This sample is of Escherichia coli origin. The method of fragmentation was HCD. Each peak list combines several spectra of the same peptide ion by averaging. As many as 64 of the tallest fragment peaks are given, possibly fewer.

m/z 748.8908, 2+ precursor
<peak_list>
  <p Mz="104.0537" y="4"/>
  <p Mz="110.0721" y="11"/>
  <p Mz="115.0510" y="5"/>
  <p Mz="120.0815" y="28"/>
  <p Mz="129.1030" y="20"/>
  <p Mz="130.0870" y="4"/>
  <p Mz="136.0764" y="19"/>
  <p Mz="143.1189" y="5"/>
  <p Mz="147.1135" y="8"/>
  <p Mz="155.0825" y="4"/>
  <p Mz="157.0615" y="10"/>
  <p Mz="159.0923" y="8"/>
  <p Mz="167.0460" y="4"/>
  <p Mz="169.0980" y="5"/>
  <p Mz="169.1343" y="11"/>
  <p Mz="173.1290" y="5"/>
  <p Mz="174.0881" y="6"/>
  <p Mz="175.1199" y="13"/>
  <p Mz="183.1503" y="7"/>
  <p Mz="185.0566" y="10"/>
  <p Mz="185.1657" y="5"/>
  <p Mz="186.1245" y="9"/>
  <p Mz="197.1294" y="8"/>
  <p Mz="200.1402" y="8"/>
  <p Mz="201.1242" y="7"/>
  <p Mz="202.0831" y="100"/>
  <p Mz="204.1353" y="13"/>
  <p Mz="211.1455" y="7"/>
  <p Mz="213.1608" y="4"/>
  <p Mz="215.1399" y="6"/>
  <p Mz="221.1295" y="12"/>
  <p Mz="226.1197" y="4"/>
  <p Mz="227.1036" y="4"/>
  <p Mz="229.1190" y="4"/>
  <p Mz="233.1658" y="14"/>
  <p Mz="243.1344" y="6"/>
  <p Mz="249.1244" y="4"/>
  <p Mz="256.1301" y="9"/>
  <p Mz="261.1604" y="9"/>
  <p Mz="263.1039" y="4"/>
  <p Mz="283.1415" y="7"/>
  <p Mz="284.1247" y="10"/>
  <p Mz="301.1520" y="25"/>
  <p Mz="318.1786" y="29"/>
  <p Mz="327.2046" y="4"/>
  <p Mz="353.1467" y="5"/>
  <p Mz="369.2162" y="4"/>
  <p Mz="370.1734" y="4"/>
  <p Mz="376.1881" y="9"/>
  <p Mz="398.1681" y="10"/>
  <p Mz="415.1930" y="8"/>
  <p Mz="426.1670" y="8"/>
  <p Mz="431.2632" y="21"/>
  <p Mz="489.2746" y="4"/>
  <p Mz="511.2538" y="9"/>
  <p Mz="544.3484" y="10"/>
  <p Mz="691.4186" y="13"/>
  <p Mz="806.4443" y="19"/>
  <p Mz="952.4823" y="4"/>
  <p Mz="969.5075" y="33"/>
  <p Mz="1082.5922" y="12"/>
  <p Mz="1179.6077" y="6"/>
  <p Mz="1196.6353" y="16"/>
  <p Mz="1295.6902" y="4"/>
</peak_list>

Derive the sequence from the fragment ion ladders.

Precursor m/z 748.8908 at 2+ works out to 1495.767 Da neutral mass.

We read the y series from the C-terminus, starting from water plus a proton (19.018):
y1 147.1135: +128.0957 = K
y2 204.1353: +57.0218 = G
y3 318.1786: +114.0433 = N
y4 431.2632: +113.0846 = L/I
y5 544.3484: +113.0852 = L/I
y6 691.4186: +147.0702 = F
y7 806.4443: +115.0257 = D
y8 969.5075: +163.0632 = Y
y9 1082.5922: +113.0847 = L/I
y10 1196.6353: +114.0431 = N
Step from the last y ion to MH+: 300.14 = a mass that would fit H + Y, or N + W

Beginning at a proton (1.007), read the b ions from the N-terminus:
b2 202.0831: +201.0758 = a mass that would fit N + S
b3 301.1520: +99.0689 = V
b4 415.1930: +114.0410 = N
b 1179.6077: +764.4147 = a gap (residues unknown)
Between the last b ion and the whole peptide (MH+ - H2O): 299.16 = a mass that would fit L/I + W

The steps fix [201.0758 Da]VNLYDFLLNGK, where a mass stands for residues that they leave open. Any L could be I.

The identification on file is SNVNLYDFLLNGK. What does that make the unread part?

Gap 201.0758 -> SN (201.075)
The whole peptide comes to 1495.767 Da, against 1495.767 measured.

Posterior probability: 99%
Fragment matches:
| m/z | ion |
|---|---|
| 202.0831 | b2 |
| 969.5075 | y8 |
| 318.1786 | y3 |
| 120.0815 | imm. F |
| 301.1520 | b3 |
| 431.2632 | y4 |
| 129.1030 | y1-H2O |
| 806.4443 | y7 |
| 136.0764 | imm. Y |
| 1196.6353 | y10 |
| 233.1658 | int FL-CO |
| 204.1353 | y2 |
| 691.4186 | y6 |
| 1082.5922 | y9 |
| 284.1247 | b3-NH3 |
| 185.0566 | b2-NH3 |
| 544.3484 | y5 |
| 398.1681 | b4-NH3 |
| 186.1245 | y2-H2O |
| 376.1881 | int DFL |
| 261.1604 | int FL |
| 511.2538 | b5-NH3 |
| 147.1135 | y1 |
| 415.1930 | b4 |
| 426.1670 | int YDF |
| 283.1415 | b3-H2O |
| 174.0881 | a2 |
| 1179.6077 | b10 |
| 130.0870 | y1-NH3 |
| 952.4823 | y8-NH3 |
| 489.2746 | int DFLL |
| 263.1039 | int DF |
| 327.2046 | int VNL |